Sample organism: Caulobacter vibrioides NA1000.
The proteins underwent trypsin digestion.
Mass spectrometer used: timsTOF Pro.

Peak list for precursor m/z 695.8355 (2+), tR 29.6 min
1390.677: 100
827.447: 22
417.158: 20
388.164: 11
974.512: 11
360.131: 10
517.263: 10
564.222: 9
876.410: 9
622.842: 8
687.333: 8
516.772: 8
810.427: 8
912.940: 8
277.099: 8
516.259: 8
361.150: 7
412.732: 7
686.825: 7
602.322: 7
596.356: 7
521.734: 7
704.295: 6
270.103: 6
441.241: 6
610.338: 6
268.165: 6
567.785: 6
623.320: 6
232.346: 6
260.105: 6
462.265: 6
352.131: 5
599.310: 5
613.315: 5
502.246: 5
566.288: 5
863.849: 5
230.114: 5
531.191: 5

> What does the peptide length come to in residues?
13 residues in total.

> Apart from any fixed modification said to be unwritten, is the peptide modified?
No, there is none to report.

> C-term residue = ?
Residue: glutamate (E).

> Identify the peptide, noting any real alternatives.
1) MGAQKPLTFGPDE, firm

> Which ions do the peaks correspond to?
417.158 y4
564.222 y5
566.288 y10++
260.105 b3
388.164 b4
516.259 b5
613.315 b6
827.447 b8
974.512 b9
810.427 b8-NH3
686.825 prec-H2O++
687.333 prec-NH3++